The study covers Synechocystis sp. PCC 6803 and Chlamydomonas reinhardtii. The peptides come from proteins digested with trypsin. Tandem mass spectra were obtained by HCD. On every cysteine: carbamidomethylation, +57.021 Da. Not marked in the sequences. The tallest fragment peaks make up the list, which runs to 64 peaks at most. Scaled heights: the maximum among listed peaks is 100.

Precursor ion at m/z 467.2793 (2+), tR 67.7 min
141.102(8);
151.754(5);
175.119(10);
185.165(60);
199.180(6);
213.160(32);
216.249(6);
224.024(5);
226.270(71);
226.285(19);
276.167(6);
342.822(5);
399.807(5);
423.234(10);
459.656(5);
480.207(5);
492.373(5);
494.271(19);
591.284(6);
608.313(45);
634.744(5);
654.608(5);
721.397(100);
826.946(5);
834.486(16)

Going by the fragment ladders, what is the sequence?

The neutral mass of the precursor (m/z 467.2793, 2+) is 932.544 Da.

Stepping through the y ions from the C-terminus, beginning from water plus a proton (19.018):
y1 175.119: +156.101 = R
y2 276.167: +101.048 = T
y3 423.234: +147.067 = F
y4 494.271: +71.037 = A
y5 608.313: +114.042 = N
y6 721.397: +113.084 = L/I
y7 834.486: +113.089 = L/I
Gap from the last y ion to MH+: 99.07 = V

Answer: the peptide is VLLNAFTR, with calculated mass 932.544 Da. The mass differences alone cannot distinguish L from I.

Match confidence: 99%
Fragment assignments: 721.397 is y(6), 185.165 is a(2), 608.313 is y(5), 213.160 is b(2), 494.271 is y(4), 834.486 is y(7), 423.234 is y(3), 175.119 is y(1), 591.284 is y(5)-NH3, 276.167 is y(2)